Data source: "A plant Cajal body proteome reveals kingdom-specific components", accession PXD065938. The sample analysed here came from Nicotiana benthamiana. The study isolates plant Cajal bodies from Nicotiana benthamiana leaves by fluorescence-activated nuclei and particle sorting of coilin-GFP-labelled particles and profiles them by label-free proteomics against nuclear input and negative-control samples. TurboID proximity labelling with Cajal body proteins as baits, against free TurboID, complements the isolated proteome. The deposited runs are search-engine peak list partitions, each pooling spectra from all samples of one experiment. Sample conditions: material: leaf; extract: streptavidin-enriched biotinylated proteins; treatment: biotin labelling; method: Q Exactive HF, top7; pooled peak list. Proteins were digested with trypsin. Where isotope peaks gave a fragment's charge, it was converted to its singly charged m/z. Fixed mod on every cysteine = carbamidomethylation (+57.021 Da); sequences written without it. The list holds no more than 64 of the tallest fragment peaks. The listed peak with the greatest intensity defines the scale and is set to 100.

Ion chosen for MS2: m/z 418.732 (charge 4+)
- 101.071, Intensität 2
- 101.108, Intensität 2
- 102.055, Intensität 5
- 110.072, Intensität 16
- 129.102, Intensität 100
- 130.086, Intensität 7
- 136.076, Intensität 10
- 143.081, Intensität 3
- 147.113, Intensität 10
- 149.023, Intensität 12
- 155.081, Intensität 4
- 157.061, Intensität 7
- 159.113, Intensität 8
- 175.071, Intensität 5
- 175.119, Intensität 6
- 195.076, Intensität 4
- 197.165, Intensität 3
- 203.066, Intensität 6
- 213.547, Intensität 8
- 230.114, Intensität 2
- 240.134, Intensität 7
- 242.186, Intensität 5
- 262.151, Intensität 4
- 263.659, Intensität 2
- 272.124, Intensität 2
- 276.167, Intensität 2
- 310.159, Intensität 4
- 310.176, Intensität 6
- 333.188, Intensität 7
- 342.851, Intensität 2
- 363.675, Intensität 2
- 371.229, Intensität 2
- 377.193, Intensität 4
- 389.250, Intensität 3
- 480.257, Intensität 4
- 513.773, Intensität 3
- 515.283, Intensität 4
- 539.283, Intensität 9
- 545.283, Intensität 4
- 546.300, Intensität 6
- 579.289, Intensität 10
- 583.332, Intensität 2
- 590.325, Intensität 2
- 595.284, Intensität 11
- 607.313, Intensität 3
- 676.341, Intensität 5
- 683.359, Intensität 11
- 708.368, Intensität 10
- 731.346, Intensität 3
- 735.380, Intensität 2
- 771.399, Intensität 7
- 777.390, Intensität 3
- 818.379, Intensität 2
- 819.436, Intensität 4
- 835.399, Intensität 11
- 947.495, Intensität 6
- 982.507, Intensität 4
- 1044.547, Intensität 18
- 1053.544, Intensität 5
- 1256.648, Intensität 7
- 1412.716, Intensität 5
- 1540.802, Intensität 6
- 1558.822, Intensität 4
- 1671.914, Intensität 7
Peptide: LKEEKPGLTHTQYK (very strong, 99%)
Mods: none
Calculated monoisotopic mass: 1670.8992 Da
Intensity explained: 54%
Cleavages seen: 10 of 13
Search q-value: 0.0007
Order not fixed by the main ion series: E4-K5, G7-L8, T11-Q12
Explained peaks:
- 101.071, Intensität 2 = immonium Q
- 101.108, Intensität 2 = immonium K
- 102.055, Intensität 5 = immonium E
- 110.072, Intensität 16 = immonium H
- 129.102, Intensität 100 = y1-H2O
- 130.086, Intensität 7 = y1-NH3
- 136.076, Intensität 10 = immonium Y
- 143.081, Intensität 3 = ?
- 147.113, Intensität 10 = y1
- 149.023, Intensität 12 = ?
- 155.081, Intensität 4 = ?
- 157.061, Intensität 7 = ?
- 159.113, Intensität 8 = ?
- 175.071, Intensität 5 = ?
- 175.119, Intensität 6 = ?
- 195.076, Intensität 4 = ?
- 197.165, Intensität 3 = ?
- 203.066, Intensität 6 = ?
- 213.547, Intensität 8 = ?
- 230.114, Intensität 2 = ?
- 240.134, Intensität 7 = ?
- 242.186, Intensität 5 = b2
- 262.151, Intensität 4 = ?
- 263.659, Intensität 2 = ?
- 272.124, Intensität 2 = ?
- 276.167, Intensität 2 = ?
- 310.159, Intensität 4 = ?
- 310.176, Intensität 6 = y2
- 333.188, Intensität 7 = ?
- 342.851, Intensität 2 = ?
- 363.675, Intensität 2 = ?
- 371.229, Intensität 2 = b3
- 377.193, Intensität 4 = ?
- 389.250, Intensität 3 = ?
- 480.257, Intensität 4 = ?
- 513.773, Intensität 3 = y9-H2O^2+
- 515.283, Intensität 4 = int(KEEK)
- 539.283, Intensität 9 = y4
- 545.283, Intensität 4 = ?
- 546.300, Intensität 6 = ?
- 579.289, Intensität 10 = ?
- 583.332, Intensität 2 = ?
- 590.325, Intensität 2 = ?
- 595.284, Intensität 11 = ?
- 607.313, Intensität 3 = ?
- 676.341, Intensität 5 = y5
- 683.359, Intensität 11 = ?
- 708.368, Intensität 10 = ?
- 731.346, Intensität 3 = ?
- 735.380, Intensität 2 = ?
- 771.399, Intensität 7 = y13-NH3^2+
- 777.390, Intensität 3 = y6
- 818.379, Intensität 2 = ?
- 819.436, Intensität 4 = ?
- 835.399, Intensität 11 = ?
- 947.495, Intensität 6 = y8
- 982.507, Intensität 4 = ?
- 1044.547, Intensität 18 = y9
- 1053.544, Intensität 5 = ?
- 1256.648, Intensität 7 = ?
- 1412.716, Intensität 5 = y12-H2O
- 1540.802, Intensität 6 = y13-H2O
- 1558.822, Intensität 4 = y13
- 1671.914, Intensität 7 = precursor